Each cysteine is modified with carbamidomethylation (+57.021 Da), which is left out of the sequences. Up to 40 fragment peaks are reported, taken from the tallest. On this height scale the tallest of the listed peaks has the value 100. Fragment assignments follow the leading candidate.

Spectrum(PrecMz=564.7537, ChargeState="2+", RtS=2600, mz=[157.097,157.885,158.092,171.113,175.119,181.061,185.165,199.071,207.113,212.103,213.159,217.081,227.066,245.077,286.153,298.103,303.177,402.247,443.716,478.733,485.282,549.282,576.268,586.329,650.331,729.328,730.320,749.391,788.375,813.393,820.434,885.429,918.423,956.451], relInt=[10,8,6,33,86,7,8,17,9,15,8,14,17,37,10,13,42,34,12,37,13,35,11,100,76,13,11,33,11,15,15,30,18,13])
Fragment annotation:
- y1+, 175.119
- y2+, 303.177
- y3+, 402.247
- y4+, 549.282
- y5+, 650.331
- y6+, 813.393
- b2+, 245.077
- y1-NH3+, 158.092
- y2-NH3+, 286.153
- y4-CH4SO+, 485.282
- y5-CH4SO+, 586.329
- y6-CH4SO+, 749.391
- y7-CH4SO+, 820.434
- b2-H2O+, 227.066
- b3-H2O+, 298.103
- a2+, 217.081
Call: EDAYTM(+15.99)VQR
Confidence: very high, 99%
Other contenders: none close
Calculated mass: 1127.4917 Da; Bond coverage: 7 of 8; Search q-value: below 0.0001; Stretches of unproven order: E1-D2

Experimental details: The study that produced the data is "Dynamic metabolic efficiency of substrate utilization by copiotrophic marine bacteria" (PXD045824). Species listed for the study: Alteromonas macleodii and Ruegeria pomeroyi DSS-3. Sample conditions: strain: DSS-3; material: cells; medium: acetate. Digestion: trypsin. Acquisition instrument: Orbitrap Fusion.